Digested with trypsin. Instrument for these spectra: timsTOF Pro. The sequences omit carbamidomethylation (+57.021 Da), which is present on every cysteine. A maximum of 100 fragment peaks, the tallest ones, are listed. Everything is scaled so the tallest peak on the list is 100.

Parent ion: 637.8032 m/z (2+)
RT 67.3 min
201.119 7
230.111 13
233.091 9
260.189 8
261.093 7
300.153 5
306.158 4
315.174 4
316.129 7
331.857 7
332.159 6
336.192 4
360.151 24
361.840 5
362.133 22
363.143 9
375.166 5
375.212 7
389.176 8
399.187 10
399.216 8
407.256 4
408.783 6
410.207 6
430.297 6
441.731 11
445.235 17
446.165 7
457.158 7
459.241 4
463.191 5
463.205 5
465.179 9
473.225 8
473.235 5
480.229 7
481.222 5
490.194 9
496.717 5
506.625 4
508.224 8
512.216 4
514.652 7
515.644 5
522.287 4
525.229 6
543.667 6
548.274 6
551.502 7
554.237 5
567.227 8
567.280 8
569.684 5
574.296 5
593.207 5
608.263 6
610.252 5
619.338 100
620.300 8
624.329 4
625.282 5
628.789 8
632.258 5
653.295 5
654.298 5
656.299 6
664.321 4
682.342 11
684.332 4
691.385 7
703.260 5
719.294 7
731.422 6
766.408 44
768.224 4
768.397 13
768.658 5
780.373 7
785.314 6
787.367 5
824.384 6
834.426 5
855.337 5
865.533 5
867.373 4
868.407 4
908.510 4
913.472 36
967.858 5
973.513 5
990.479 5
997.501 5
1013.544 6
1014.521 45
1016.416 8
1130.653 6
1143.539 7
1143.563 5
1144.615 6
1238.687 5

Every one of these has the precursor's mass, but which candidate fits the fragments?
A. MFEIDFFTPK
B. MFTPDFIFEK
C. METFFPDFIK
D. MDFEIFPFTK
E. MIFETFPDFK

METFFPDFIK, labeled C. Series b and y, matched ions: 1 for A, 1 for B, 7 for C, 1 for D and 1 for E.

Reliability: almost certain
Ion assignments:
mz,ion
233.091,a2
360.151,internal FPD
362.133,b3
407.256,y3
473.235,internal PDFI
522.287,y4
525.229,internal ETFF
619.338,y5
766.408,y6
913.472,y7
997.501,y8-NH3
1014.521,y8
1143.563,y9